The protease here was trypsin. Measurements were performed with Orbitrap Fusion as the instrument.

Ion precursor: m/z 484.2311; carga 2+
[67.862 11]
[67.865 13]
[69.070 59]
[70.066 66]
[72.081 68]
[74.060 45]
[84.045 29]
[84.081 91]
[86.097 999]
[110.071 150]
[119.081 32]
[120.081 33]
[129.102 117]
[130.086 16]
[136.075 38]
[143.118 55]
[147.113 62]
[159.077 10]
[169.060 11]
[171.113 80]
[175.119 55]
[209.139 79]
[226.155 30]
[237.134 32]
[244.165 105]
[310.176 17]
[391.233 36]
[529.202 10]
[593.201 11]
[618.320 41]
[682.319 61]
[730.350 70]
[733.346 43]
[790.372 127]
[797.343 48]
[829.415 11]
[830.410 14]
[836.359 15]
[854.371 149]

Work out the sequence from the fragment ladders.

Precursor m/z = 484.2311, charge = 2+, neutral mass = 966.448 Da.

y fragments, read from the C-terminus, starting with one water and one proton (19.018):
y1 147.113: +128.095 = K
y2 244.165: +97.052 = P
y3 391.233: +147.068 = F
y ion 682.319: +291.086 = residues left unassigned
y ion 797.343: +115.024 = D
y ion 854.371: +57.028 = G
Delta mass, final y ion to intact peptide (MH+): 113.08 = L/I

These singly charged ions give only part of the sequence: LGD(291.086 Da)FPK. Any L could be I.

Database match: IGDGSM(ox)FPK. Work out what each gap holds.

291.086 = GSM(ox) (calculated 291.089)
Calculated mass 966.448 Da; observed 966.448 Da.

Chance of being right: 0.99
Explained peaks: y1 at 147.11 | y2 at 244.17 | y3 at 391.23 | y6 at 682.32 | y7 at 797.34 | y8 at 854.37 | b2 at 171.11 | y1-H2O at 129.10 | y1-NH3 at 130.09 | y2-H2O at 226.16 | y6-CH4SO at 618.32 | y7-CH4SO at 733.35 | y8-CH4SO at 790.37 | y8-H2O at 836.36 | a2 at 143.12 | imm. P at 70.07 | imm. K-NH3 at 84.08 | imm. L/I at 86.10 | imm. F at 120.08